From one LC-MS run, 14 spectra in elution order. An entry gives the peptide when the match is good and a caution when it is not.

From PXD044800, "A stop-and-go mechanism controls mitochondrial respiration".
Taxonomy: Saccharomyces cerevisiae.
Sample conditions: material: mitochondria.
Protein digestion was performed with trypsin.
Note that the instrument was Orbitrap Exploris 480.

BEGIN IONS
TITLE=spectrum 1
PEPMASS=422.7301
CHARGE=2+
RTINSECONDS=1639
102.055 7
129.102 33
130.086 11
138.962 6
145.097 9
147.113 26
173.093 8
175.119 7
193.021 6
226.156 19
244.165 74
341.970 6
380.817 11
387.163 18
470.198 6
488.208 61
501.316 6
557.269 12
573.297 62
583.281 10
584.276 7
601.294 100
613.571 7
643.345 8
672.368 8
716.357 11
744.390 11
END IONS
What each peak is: y1 (147.11) | y2 (244.17) | b3 (387.16) | b4 (488.21) | b5 (601.29) | y1-H2O (129.10) | y1-NH3 (130.09) | b4-H2O (470.20) | b5-H2O (583.28) | a1 (102.06) | a2 (173.09) | a5 (573.30)
Rank 1: [Formyl]-TAWTLPK
Estimated probability: 0.65
Not ruled out: TAWT[Formyl]LPK - 0.20
Source protein: Peroxiredoxin PRX1, mitochondrial (PRX1, P34227)

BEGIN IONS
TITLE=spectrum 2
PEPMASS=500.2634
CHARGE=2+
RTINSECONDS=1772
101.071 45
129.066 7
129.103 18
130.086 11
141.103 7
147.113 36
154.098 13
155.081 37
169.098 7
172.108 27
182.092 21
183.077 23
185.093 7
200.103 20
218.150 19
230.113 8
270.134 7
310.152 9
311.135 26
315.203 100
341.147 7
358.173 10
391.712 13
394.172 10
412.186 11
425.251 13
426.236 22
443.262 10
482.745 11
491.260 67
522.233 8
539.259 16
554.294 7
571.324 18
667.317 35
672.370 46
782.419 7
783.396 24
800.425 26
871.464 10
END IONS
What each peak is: y1 (147.11) | y2 (218.15) | y3 (315.20) | y4 (443.26) | y5 (571.32) | y6 (672.37) | y7 (800.43) | y8 (871.46) | b2 (200.10) | y1-H2O (129.10) | y1-NH3 (130.09) | y4-H2O (425.25) | y4-NH3 (426.24) | y5-NH3 (554.29) | y7-H2O (782.42) | y7-NH3 (783.40) | y7-H2O^2+ (391.71) | b2-H2O (182.09) | b2-NH3 (183.08) | b3-H2O (310.15) | b3-NH3 (311.14) | b4-NH3 (412.19) | b5-H2O (539.26) | b6-H2O (667.32) | a1 (101.07) | a2 (172.11) | precursor-H2O^2+ (491.26) | internal PA-CO (141.10) | internal PA (169.10) | internal QT (230.11) | internal QTQ (358.17)
Rank 1: QAQTQQPAK
Estimated probability: 0.99
Elemental formula: C41H70N14O15
Source protein: MICOS complex subunit MIC10 (MIC10, Q96VH5)
Termini: one end was not made by the enzyme
Stretches of unproven order: none

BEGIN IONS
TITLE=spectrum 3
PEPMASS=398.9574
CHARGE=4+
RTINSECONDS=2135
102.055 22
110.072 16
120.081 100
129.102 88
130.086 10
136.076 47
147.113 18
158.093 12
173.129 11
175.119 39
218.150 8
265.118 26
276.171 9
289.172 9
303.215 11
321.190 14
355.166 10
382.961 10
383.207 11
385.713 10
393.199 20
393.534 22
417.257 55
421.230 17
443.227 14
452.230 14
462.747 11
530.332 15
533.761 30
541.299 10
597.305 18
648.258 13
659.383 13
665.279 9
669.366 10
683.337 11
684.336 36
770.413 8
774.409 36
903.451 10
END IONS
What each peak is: y1 (147.11) | y2 (218.15) | y5 (669.37) | y6 (770.41) | y6^2+ (385.71) | y7^2+ (421.23) | b2 (276.17) | y1-H2O (129.10) | y1-NH3 (130.09) | precursor-CH4SO^4+ (382.96) | imm(E) (102.06) | imm(H) (110.07) | imm(F) (120.08)
Rank 1: FKESLM[Oxidation]ATEK[Carbamidomethyl]HAK
Estimated probability: 0.50
Not ruled out: FKESLM[Oxidation]ATEKH[Carbamidomethyl]AK - 0.20

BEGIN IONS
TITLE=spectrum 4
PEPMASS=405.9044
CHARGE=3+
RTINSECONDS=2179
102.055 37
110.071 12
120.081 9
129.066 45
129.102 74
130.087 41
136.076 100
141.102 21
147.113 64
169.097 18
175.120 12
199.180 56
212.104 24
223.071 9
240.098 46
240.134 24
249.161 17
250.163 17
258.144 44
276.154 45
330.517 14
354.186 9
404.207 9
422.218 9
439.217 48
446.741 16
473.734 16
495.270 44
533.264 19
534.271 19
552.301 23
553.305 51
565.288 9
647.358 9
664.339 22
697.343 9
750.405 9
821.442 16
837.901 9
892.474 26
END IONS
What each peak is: y1 (147.11) | y2 (276.15) | y5 (565.29) | y6 (750.41) | y7 (821.44) | y8 (892.47) | y8^2+ (446.74) | y9^2+ (495.27) | y9^3+ (330.52) | y1-H2O (129.10) | y1-NH3 (130.09) | y2-H2O (258.14) | a2 (199.18) | internal PAA (240.13) | imm(E) (102.06)
Rank 1: LLPAAK[Carbamidomethyl]TSTEK
Estimated probability: 0.90
Elemental formula: C53H94N14O18
Source protein: Mitochondrial 2-oxodicarboxylate carrier 1 (ODC1, Q03028)
Stretches of unproven order: T7-T9

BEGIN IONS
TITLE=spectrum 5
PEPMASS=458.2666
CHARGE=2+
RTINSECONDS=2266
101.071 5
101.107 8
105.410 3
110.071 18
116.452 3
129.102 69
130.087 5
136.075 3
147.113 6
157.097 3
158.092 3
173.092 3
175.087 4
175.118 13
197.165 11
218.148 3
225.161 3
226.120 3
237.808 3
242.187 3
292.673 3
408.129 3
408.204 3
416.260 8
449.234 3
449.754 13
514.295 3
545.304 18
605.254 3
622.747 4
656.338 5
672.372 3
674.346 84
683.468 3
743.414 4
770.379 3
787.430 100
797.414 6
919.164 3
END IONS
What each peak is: no assignments
Rank 1: unassigned

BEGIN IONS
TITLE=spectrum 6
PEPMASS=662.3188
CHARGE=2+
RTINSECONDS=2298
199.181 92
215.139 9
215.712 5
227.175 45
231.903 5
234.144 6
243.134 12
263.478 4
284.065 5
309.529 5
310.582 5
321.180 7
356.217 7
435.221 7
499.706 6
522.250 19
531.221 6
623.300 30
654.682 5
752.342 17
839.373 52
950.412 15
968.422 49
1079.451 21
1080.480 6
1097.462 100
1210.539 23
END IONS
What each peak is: y2 (234.14) | y3 (321.18) | y4 (435.22) | y5 (522.25) | y6 (623.30) | y7 (752.34) | y8 (839.37) | y9 (968.42) | y10 (1097.46) | y11 (1210.54) | b2 (227.18) | b3 (356.22) | y9-H2O (950.41) | y10-H2O (1079.45) | a2 (199.18) | internal LQ[Deamidated]-CO (215.14) | internal LQ[Deamidated] (243.13)
Rank 1: ILQ[Deamidated]ESETSNSSK
Estimated probability: 0.99
Elemental formula: C53H90N14O25
Source protein: MIOREX complex component 9 (MRX9, Q07349)
Stretches of unproven order: S11-K12

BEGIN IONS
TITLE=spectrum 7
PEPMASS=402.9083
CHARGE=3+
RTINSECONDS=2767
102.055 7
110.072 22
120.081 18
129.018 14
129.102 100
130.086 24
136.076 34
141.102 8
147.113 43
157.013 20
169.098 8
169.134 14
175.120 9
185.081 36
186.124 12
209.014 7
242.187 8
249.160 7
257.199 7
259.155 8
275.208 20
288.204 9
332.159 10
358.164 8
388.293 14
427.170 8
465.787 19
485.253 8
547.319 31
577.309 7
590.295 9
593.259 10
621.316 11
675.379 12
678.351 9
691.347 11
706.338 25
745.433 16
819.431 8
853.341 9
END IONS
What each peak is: y1 (147.11) | y2 (275.21) | y3 (388.29) | y6 (745.43) | y7^2+ (465.79) | y8^2+ (547.32) | b4 (577.31) | b5 (706.34) | b6 (819.43) | y1-H2O (129.10) | y1-NH3 (130.09) | y2-H2O (257.20) | a2 (249.16) | a5 (678.35) | internal DEI (358.16) | internal YK[Carbamidomethyl]DE (593.26) | imm(E) (102.06) | imm(Y) (136.08)
Rank 1: LYK[Carbamidomethyl]DEIIKK
Estimated probability: 0.75

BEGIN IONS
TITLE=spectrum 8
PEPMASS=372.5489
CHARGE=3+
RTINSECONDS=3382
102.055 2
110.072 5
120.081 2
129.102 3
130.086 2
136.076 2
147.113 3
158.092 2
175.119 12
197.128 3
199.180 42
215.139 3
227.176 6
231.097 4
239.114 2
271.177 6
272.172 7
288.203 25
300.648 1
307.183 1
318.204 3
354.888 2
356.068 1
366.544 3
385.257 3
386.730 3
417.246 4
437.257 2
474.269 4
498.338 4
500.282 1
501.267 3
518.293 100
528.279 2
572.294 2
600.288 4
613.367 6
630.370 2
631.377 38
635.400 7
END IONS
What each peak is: y1 (175.12) | y2 (272.17) | y3 (385.26) | y4 (498.34) | y5 (635.40) | y5^2+ (318.20) | y6^2+ (386.73) | y7^2+ (437.26) | y1-NH3 (158.09) | b5-H2O (600.29) | b5-H2O^2+ (300.65) | a1 (102.06) | a2 (215.14) | precursor-H2O^3+ (366.54) | imm(H) (110.07)
Rank 1: ELTHHLLPR
Estimated probability: 0.99
Elemental formula: C50H82N16O13
Source protein: Cytochrome b-c1 complex subunit 7, mitochondrial (QCR7, P00128)
Termini: one end was not made by the enzyme
Stretches of unproven order: E1-L2

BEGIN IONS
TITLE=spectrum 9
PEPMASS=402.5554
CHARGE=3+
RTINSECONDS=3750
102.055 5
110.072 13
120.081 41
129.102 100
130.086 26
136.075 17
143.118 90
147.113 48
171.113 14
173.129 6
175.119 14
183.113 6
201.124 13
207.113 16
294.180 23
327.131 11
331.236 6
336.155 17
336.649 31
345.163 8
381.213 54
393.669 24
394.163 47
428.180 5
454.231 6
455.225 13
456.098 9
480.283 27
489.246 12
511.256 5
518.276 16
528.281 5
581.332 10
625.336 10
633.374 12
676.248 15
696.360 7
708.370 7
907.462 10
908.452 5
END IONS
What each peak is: y1 (147.11) | y2 (294.18) | y3 (381.21) | y4 (480.28) | y5 (581.33) | y6 (696.36) | y8 (907.46) | y8^2+ (454.23) | y9^2+ (518.28) | b2 (171.11) | b6 (625.34) | y1-H2O (129.10) | y1-NH3 (130.09) | b7-H2O (708.37) | a2 (143.12) | internal TV-CO (173.13) | internal TV-H2O (183.11) | internal TV (201.12) | internal PND (327.13) | internal PNDT (428.18) | internal KPND (455.23) | imm(F) (120.08)
Rank 1: GLKPNDTVSFK
Estimated probability: 0.99
Elemental formula: C54H88N14O17
Source protein: NADH-cytochrome b5 reductase 2 (MCR1, P36060)
Termini: one end was not made by the enzyme
Stretches of unproven order: G1-L2, P4-N5

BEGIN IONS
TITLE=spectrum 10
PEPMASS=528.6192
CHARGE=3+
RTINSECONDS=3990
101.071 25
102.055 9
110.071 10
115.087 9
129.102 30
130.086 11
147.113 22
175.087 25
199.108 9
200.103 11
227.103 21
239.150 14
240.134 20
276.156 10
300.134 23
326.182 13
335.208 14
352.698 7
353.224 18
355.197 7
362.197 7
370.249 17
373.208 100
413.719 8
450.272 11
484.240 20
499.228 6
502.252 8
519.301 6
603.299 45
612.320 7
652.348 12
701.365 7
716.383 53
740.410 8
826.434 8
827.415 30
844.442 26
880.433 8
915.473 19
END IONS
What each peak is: y1 (147.11) | y2 (276.16) | y3 (373.21) | y4 (502.25) | y5 (603.30) | y6 (716.38) | y7 (844.44) | y8 (915.47) | b3 (370.25) | b6 (740.41) | y1-H2O (129.10) | y1-NH3 (130.09) | y3-H2O (355.20) | y4-H2O (484.24) | y7-H2O (826.43) | y7-NH3 (827.42) | y7-H2O^2+ (413.72) | b2-H2O (239.15) | b2-NH3 (240.13) | b4-NH3 (450.27) | b5-NH3 (652.35) | b5-H2O^2+ (326.18) | b6-NH3^2+ (362.20) | a1 (101.07) | internal EP-CO (199.11) | internal AQ (200.10) | internal EP (227.10) | internal PW[Oxidation] (300.13) | internal PW[Oxidation]AQ (499.23) | imm(E) (102.06)
Rank 1: QKLPW[Oxidation]AQLTEPEK
Estimated probability: 0.75

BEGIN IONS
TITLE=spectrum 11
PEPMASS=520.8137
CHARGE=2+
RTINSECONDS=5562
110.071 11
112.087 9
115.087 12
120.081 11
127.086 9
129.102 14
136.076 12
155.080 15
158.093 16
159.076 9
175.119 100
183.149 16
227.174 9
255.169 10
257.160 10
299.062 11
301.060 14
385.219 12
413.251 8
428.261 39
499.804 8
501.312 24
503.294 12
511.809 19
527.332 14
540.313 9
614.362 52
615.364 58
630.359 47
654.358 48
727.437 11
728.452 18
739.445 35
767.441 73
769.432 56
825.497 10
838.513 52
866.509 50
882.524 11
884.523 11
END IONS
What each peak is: y1 (175.12) | y4 (501.31) | y5 (630.36) | b2 (255.17) | b4 (540.31) | b5 (654.36) | b6 (767.44) | b7 (866.51) | y1-NH3 (158.09) | y2-NH3 (257.16) | y6-NH3 (769.43) | y6-NH3^2+ (385.22) | y7-NH3 (882.52) | a2 (227.17) | a6 (739.45) | a7 (838.51) | precursor-H2O^2+ (511.81) | imm(R-NH3) (112.09)
Rank 1: [Formyl]-LIRENLVR
Estimated probability: 0.85
Elemental formula: C45H81N15O13
Source protein: Prohibitin-2 (PHB2, P50085)
Stretches of unproven order: L1-I2

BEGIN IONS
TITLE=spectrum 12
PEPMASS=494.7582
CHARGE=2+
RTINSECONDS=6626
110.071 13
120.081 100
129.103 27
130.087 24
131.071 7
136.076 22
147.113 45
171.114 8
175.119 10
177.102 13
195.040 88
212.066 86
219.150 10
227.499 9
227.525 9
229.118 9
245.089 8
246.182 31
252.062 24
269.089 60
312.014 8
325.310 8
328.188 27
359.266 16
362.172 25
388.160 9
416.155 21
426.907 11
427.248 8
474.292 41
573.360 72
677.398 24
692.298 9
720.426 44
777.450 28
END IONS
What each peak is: y1 (147.11) | y2 (246.18) | y3 (359.27) | y4 (474.29) | y5 (573.36) | y6 (720.43) | y7 (777.45) | b2 (212.07) | b3 (269.09) | b4 (416.16) | y1-H2O (129.10) | y1-NH3 (130.09) | b2-NH3 (195.04) | b3-NH3 (252.06) | a4 (388.16) | internal DL (229.12) | internal VDL (328.19) | internal FVD (362.17) | imm(F) (120.08)
Rank 1: N[Ammonia-loss]NGFVDLVK
Estimated probability: 0.35
Not ruled out: NN[Ammonia-loss]GFVDLVK - 0.35

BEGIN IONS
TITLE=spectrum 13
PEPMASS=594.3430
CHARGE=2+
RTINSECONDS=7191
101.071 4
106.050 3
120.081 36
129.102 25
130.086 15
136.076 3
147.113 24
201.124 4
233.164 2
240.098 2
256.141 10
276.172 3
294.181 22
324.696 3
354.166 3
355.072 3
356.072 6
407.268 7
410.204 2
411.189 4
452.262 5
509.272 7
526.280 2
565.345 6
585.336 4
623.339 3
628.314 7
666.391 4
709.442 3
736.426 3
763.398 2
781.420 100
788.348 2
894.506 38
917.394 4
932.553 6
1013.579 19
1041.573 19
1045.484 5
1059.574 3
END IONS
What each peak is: y1 (147.11) | y2 (294.18) | y3 (407.27) | y5 (623.34) | y6 (736.43) | y8 (932.55) | b2 (256.14) | b4 (452.26) | b5 (565.35) | b6 (666.39) | b7 (781.42) | b8 (894.51) | b9 (1041.57) | y1-H2O (129.10) | y1-NH3 (130.09) | y2-H2O (276.17) | b6-H2O^2+ (324.70) | a9 (1013.58) | precursor-H2O^2+ (585.34) | imm(F) (120.08)
Rank 1: [Formyl]-ARPVITDLFK
Estimated probability: 0.80

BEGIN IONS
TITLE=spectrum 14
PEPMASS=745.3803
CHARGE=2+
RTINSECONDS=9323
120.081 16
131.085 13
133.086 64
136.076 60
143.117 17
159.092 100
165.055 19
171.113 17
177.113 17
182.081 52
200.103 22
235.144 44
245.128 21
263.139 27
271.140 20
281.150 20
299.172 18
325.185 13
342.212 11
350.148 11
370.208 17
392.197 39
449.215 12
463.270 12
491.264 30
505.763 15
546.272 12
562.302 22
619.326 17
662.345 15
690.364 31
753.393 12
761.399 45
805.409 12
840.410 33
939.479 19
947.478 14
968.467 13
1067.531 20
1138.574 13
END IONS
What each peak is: y1 (182.08) | y2 (281.15) | b2 (263.14) | b3 (449.22) | b4 (546.27) | b6 (840.41) | b7 (939.48) | b9 (1067.53) | b10 (1138.57) | b2-H2O (245.13) | a2 (235.14) | internal VA-CO (143.12) | internal VA (171.11) | internal AGA (200.10) | internal AGAA (271.14) | internal VAGA (299.17) | internal YW (350.15) | internal PFF (392.20) | internal PFFV (491.26) | internal PFFVA (562.30) | internal PFFVAG (619.33) | imm(F) (120.08) | imm(Y) (136.08) | imm(W) (159.09)
Rank 1: VYWPFFVAGAAVY
Estimated probability: 0.99
Elemental formula: C78H100N14O16
Source protein: ATP synthase subunit J, mitochondrial (ATP18, P81450)
Termini: one end was not made by the enzyme
Stretches of unproven order: V1-Y2, A8-G9